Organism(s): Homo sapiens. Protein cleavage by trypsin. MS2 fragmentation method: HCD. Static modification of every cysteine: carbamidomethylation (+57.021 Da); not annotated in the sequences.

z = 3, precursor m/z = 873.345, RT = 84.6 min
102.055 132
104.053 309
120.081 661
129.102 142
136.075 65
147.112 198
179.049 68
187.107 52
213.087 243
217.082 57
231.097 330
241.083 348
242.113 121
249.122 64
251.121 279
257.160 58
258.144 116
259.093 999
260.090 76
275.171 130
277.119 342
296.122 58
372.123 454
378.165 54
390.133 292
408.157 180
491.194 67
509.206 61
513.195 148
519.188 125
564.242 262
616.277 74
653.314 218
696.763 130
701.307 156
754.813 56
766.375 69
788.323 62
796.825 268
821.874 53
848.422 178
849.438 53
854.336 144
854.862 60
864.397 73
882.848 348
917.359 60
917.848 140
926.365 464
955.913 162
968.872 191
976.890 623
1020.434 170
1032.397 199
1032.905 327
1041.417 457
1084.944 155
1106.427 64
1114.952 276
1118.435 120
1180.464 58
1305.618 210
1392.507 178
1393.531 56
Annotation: 102.06 a1; 104.05 imm M; 120.08 imm F; 129.10 y1-H2O; 147.11 y1; 217.08 internal TD; 231.10 a2; 241.08 b2-H2O; 249.12 internal FE-CO; 257.16 y2-H2O; 258.14 y2-NH3; 259.09 b2; 275.17 y2; 277.12 internal FE; 372.12 b3-H2O; 378.17 internal FET; 390.13 b3; 408.16 internal EMF; 509.21 internal MFET; 519.19 b4-H2O; 564.24 y4; 696.76 y11²⁺; 701.31 y5; 796.83 y13²⁺; 882.85 y15²⁺; 917.36 y16-H2O²⁺; 917.85 y16-NH3²⁺; 926.37 y16²⁺; 976.89 y17²⁺; 1032.40 y18-H2O²⁺; 1032.91 y18-NH3²⁺; 1041.42 y18²⁺; 1106.43 y19-NH3²⁺; 1114.95 y19²⁺; 1180.46 y20²⁺
Matches: {"EEMFETSGDSLNCSNTDHCEQK": "99%"}
Mods: only the fixed ones
Explained intensity: 72%
Bonds covered: 12 of 21
Species: Homo sapiens
Neutral mass: 2617.013 Da
Residues the ladder does not order: G8-D9, S10-L11, N12-D17, C19-E20